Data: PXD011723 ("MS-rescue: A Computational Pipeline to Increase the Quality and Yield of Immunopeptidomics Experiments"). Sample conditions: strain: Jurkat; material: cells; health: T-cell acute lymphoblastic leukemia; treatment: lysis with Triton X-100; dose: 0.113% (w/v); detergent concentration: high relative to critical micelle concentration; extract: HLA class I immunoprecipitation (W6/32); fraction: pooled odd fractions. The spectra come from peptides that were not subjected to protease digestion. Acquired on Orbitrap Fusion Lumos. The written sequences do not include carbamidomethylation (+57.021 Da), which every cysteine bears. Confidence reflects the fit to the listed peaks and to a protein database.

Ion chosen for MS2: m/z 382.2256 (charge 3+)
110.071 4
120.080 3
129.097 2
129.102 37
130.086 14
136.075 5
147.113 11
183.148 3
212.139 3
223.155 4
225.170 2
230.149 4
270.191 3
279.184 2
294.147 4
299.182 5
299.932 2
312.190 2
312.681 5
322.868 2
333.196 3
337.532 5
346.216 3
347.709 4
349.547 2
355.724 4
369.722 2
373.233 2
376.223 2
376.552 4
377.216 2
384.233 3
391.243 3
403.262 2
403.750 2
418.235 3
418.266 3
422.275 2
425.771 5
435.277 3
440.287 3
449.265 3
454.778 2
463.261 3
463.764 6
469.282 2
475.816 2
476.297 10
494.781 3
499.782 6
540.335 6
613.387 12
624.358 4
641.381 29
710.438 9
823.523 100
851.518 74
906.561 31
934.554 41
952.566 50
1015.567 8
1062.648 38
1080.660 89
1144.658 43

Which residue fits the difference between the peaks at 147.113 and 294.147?
The separation is 147.034, consistent with methionine (M) with oxidation at residue mass 147.035.

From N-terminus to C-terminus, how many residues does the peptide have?
The peptide is 9 residues long.

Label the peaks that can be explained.
147.113 [y1 +K]; 294.147 [y2 +M(ox)]; 494.781 [y8++]; 270.191 [b2 +RL]; 384.233 [b3 +N]; 540.335 [b4 +R]; 641.381 [b5 +T]; 369.722 [b6++ +P]; 851.518 [b7 +L]; 499.782 [b8++ +M(ox)]; 129.102 [y1-H2O]; 130.086 [y1-NH3]; 230.149 [y2-CH4SO]; 440.287 [y4-CH4SO]; 624.358 [b5-NH3]; 312.190 [b5-H2O++]; 312.681 [b5-NH3++]; 934.554 [b8-CH4SO]; 613.387 [a5]; 823.523 [a7]; 376.223 [precursor-H2O+++]; 376.552 [precursor-NH3+++]; 1144.658 [precursor]

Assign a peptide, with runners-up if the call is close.
RLNRTPLM(ox)K
Confidence: very high, 99%